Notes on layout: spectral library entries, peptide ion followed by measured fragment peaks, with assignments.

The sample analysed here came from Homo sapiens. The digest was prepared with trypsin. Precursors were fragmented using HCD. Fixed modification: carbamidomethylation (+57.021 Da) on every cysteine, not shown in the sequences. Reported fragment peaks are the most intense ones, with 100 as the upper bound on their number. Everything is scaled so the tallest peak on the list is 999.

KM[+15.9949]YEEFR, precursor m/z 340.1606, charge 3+
[117.019 10]
[119.050 12]
[120.081 148] immonium F
[129.103 71]
[130.050 180]
[136.076 501] immonium Y
[147.044 11]
[157.109 10] y1-H2O
[158.093 54] y1-NH3
[161.598 18] y2++
[165.595 117]
[174.108 230]
[175.106 18]
[175.120 349] y1
[177.103 44]
[184.108 23]
[188.105 16]
[190.097 12]
[195.113 117]
[196.967 10]
[206.107 164]
[212.140 237] b2-CH4SO
[213.124 11]
[213.993 17]
[217.114 107] y3-H2O++
[231.114 22]
[238.630 63]
[241.083 79]
[247.145 60]
[252.627 66]
[256.004 39]
[258.126 40] b2-H2O
[259.112 36] b2-NH3
[265.119 51] int(YE-CO)
[270.628 68]
[272.630 105]
[273.031 21]
[274.015 15]
[276.138 173] b2
[283.025 14]
[283.111 21] int(M[+15.9949]Y-CO)
[284.010 247]
[284.626 16] b4++
[285.280 20]
[293.114 38] int(YE)
[294.145 65]
[298.027 16]
[299.010 63]
[299.143 11]
[299.296 12]
[301.145 16]
[305.161 62] y2-NH3
[306.821 81]
[308.143 46]
[311.108 58] int(M[+15.9949]Y)
[312.826 87]
[314.692 20]
[317.146 15]
[318.825 14]
[322.188 999] y2
[326.142 13]
[342.145 72]
[347.211 21]
[354.162 39]
[357.194 20]
[358.175 75]
[363.169 38] y5-H2O++
[370.141 12]
[372.173 13] y5++
[375.204 106] b3-CH4SO
[394.182 12]
[397.197 11]
[411.207 65] a3
[416.194 12]
[421.192 47] b3-H2O
[422.177 56] b3-NH3
[429.251 13]
[433.220 248] y3-H2O
[439.202 441] b3
[440.152 12] int(M[+15.9949]YE)
[441.148 16]
[451.231 652] y3
[456.229 12]
[476.251 10]
[481.061 11]
[486.236 11]
[504.246 35] b4-CH4SO
[523.218 10]
[544.253 481]
[550.236 23] b4-H2O
[551.222 21] b4-NH3
[562.263 297] y4-H2O
[568.245 235] b4
[580.273 57] y4
[739.675 12]
[744.336 12]
[1024.772 12]
[1059.505 17]
P(correct): 99%

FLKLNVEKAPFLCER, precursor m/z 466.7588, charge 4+
[103.055 38]
[110.071 59]
[115.087 30]
[120.081 505] immonium F
[129.102 310]
[130.086 43]
[131.081 36]
[133.043 10] immonium C(cam)
[136.075 47]
[141.102 29]
[143.118 57]
[147.113 40]
[154.122 20]
[155.118 19]
[157.133 28]
[158.092 44] y1-NH3
[170.117 19]
[171.112 17]
[171.149 39]
[173.128 37]
[175.119 107] y1
[183.149 16]
[185.164 26]
[186.124 27] b3-H2O++
[187.144 16]
[197.165 10]
[199.144 21]
[199.180 19]
[200.138 14]
[201.123 32]
[204.134 42]
[213.160 33]
[217.134 32]
[228.135 36]
[233.164 72] a2
[240.134 24]
[244.165 78]
[245.128 19]
[258.145 18]
[261.159 22] b2
[280.166 19]
[281.220 29]
[292.227 17]
[294.146 15]
[304.162 29] y2
[326.243 10]
[335.173 31]
[345.012 32]
[361.026 49]
[363.024 100]
[372.190 17]
[375.274 19]
[377.185 25]
[421.327 41]
[430.327 19]
[432.324 34]
[433.083 53]
[441.187 19]
[447.162 18] y3-NH3
[448.284 42]
[448.340 102]
[449.350 999]
[464.191 111] y3
[476.255 19]
[513.303 10] b9-H2O++
[514.303 20]
[561.341 19]
[577.278 77] y4
[578.294 33]
[579.315 18]
[640.351 18]
[642.300 16]
[660.412 31]
[724.341 21] y5
[821.392 63] y6
P(correct): 99%